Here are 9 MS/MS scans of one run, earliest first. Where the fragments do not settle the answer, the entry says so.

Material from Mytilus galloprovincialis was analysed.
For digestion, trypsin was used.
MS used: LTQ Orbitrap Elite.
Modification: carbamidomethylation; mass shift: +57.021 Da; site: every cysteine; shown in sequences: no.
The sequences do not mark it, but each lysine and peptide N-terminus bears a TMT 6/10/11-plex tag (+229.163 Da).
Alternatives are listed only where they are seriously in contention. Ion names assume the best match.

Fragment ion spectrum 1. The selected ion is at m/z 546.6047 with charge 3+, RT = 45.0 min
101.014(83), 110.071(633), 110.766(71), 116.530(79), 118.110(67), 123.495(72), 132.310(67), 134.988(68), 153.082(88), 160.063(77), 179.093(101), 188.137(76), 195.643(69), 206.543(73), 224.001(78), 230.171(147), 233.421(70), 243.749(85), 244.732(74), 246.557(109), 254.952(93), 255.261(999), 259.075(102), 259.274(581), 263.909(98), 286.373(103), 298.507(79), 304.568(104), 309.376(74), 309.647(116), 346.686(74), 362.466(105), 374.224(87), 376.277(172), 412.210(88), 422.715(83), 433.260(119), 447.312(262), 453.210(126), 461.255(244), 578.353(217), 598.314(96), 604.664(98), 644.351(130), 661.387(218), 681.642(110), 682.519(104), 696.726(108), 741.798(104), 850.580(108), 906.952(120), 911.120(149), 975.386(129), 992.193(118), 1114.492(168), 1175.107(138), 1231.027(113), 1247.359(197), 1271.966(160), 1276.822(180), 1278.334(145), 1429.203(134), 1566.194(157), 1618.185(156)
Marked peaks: y1 376.277, y2 447.312, y3 578.353, b2 374.224, b3 461.255, b4 598.314, y4-CH4SO 661.387, a3 433.260, imm. H 110.071, intact tag 230.171
Best hit: GSSHDAEM(+15.99)MAK (prob. 55%)

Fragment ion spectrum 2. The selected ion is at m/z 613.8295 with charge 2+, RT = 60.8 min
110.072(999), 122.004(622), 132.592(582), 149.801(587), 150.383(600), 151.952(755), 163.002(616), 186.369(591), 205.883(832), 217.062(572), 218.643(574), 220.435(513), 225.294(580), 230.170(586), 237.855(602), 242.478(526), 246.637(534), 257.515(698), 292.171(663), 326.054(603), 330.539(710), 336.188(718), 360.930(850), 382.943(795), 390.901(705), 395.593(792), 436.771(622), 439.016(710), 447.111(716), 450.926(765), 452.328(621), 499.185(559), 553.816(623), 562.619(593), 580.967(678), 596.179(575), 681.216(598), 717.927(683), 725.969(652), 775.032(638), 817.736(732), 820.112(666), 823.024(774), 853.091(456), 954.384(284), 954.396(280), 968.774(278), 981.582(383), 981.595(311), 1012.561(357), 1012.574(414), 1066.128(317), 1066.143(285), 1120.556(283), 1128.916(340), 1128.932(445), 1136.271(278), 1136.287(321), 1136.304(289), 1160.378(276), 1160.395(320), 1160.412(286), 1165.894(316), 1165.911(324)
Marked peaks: no assignments
Best hit: unidentified

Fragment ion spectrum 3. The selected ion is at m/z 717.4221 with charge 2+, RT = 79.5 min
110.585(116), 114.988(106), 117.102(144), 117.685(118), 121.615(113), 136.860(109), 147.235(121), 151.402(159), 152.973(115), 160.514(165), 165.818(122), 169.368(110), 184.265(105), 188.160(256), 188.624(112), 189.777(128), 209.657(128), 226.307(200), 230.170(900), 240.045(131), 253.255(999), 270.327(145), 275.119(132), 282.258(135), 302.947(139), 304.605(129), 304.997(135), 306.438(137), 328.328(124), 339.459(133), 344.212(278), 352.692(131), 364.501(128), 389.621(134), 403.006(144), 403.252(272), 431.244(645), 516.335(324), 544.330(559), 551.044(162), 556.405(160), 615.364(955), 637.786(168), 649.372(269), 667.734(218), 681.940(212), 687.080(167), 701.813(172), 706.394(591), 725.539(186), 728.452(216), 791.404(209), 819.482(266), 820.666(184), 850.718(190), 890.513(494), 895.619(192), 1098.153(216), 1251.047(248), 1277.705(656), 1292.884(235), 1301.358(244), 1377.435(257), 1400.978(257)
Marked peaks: y4 649.372, y5 706.394, y6 819.482, y7 890.513, b1 344.212, b2 431.244, b3 544.330, b4 615.364, b5 728.452, a2 403.252, a3 516.335, intact tag 230.170
Best hit: NSIAIGSGEK (prob. 85%)

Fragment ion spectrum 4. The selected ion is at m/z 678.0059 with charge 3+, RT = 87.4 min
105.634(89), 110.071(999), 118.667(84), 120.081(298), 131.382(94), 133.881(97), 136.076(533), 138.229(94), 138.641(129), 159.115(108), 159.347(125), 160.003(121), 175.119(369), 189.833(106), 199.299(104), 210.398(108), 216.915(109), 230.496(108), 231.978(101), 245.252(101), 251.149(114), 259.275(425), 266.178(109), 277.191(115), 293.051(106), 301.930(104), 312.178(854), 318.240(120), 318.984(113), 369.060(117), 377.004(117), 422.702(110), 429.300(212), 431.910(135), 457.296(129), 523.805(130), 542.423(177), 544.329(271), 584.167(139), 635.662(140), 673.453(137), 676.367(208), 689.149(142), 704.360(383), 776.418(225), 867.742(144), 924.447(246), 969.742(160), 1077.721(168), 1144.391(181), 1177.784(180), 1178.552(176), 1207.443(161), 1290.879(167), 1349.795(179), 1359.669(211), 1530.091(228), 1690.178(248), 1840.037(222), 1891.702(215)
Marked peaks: y1 175.119, y2 312.178, y6 776.418, b3 457.296, b4 544.329, b5 704.360, b7 924.447, a3 429.300, a5 676.367, imm. H 110.071, imm. F 120.081, imm. Y 136.076
Best hit: GGISCYGFGQHIVDHR (prob. 85%)

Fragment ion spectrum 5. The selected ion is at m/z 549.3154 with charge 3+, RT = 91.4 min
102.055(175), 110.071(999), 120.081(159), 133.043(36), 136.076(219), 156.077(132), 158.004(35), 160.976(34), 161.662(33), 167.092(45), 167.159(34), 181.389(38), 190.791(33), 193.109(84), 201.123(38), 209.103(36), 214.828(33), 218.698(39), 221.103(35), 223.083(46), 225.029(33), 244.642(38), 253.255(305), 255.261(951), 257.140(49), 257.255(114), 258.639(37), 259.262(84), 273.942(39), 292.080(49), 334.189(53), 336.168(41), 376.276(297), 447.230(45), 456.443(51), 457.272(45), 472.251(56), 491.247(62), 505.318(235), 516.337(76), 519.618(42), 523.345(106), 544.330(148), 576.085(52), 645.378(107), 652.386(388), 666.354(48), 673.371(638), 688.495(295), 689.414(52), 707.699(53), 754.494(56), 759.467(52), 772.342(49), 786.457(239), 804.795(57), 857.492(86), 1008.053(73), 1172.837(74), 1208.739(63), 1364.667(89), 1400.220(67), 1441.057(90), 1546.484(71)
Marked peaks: y1 376.276, y2 505.318, y3 652.386, b3 544.330, b4 673.371, b5 786.457, b6 857.492, a3 516.337, a4 645.378, int. AH 209.103, imm. E 102.055, imm. H 110.071, imm. F 120.081
Best hit: SQVELAHFEK (prob. 95%)

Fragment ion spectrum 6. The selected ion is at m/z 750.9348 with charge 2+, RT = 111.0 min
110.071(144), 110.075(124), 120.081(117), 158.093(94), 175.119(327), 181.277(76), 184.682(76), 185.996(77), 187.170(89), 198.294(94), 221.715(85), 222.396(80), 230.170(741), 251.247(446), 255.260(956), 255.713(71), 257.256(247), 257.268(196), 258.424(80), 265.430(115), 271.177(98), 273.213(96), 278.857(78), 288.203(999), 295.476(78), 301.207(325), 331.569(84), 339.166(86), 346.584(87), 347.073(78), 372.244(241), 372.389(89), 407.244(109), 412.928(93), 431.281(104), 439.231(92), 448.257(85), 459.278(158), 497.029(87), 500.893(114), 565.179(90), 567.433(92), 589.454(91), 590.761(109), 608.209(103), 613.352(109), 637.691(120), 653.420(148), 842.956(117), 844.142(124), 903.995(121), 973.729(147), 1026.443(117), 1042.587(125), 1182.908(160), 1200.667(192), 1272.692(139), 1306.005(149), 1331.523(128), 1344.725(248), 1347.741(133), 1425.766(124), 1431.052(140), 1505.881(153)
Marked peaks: y1 175.119, y2 288.203, y10 1042.587, y12 1200.667, b1 301.207, b2 372.244, b3 459.278, b5 613.352, y1-NH3 158.093, y2-NH3 271.177, a1 273.213, a3 431.281, intact tag 230.170
Best hit: AASPGTTIGLDLR (prob. 85%)

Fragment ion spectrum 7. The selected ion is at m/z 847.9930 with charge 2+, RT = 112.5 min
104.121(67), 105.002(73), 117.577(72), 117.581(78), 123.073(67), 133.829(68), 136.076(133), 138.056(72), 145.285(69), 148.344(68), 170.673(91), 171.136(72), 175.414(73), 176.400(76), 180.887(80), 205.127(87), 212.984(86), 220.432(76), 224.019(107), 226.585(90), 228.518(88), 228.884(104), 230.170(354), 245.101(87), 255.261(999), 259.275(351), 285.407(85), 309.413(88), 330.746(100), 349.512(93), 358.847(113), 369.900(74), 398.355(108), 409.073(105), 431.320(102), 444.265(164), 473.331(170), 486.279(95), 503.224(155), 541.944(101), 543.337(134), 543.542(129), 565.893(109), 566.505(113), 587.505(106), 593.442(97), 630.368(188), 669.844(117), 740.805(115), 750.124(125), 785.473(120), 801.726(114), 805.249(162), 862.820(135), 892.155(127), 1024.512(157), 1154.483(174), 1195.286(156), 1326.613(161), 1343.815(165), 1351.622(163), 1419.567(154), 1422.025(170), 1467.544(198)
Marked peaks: y2 473.331, b2 444.265, b3 543.337, b4 630.368, b8 1024.512, imm. Y 136.076, intact tag 230.170
Best hit: VDVSYGSSVVPK (prob. 70%)

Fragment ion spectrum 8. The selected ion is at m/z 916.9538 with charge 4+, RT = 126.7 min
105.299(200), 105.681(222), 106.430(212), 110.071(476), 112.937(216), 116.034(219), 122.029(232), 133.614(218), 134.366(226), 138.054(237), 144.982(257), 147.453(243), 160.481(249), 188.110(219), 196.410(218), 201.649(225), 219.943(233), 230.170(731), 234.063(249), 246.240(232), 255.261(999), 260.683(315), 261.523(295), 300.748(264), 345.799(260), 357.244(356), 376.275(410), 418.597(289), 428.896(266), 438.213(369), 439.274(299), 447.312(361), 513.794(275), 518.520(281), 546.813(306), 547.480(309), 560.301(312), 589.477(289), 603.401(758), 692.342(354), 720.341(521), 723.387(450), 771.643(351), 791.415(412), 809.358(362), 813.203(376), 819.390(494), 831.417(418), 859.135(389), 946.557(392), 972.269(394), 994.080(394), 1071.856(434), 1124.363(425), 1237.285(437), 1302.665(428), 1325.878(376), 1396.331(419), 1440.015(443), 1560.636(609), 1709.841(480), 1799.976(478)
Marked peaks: y1 376.275, y2 447.312, y4 603.401, b3 560.301, b4 720.341, b5 819.390, b10 1302.665, a4 692.342, imm. H 110.071, intact tag 230.170
Best hit: VACCVIALADPTHDHLHSFNSDDQEGVAK (prob. 90%)

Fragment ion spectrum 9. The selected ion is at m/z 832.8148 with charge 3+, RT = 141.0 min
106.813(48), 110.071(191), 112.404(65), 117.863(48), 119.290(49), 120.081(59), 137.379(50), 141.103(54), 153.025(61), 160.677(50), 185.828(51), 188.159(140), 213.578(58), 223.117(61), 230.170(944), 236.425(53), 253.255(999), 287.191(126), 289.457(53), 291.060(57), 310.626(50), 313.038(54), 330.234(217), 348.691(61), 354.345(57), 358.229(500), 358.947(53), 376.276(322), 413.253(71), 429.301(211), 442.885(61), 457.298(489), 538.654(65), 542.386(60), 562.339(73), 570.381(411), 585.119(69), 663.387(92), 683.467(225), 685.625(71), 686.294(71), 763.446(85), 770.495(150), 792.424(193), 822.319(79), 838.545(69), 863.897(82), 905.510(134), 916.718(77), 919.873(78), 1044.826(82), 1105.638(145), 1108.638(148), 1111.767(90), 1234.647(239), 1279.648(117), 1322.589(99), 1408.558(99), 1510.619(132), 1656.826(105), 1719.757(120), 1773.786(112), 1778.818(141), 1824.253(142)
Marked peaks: y1 376.276, y3 562.339, y4 663.387, y5 792.424, y6 905.510, b1 287.191, b2 358.229, b3 457.298, b4 570.381, b5 683.467, b6 770.495, b10 1234.647, a2 330.234, a3 429.301, a4 542.386, imm. F 120.081, intact tag 230.170
Best hit: GAVLLSSDFDKLETADK (prob. 99%)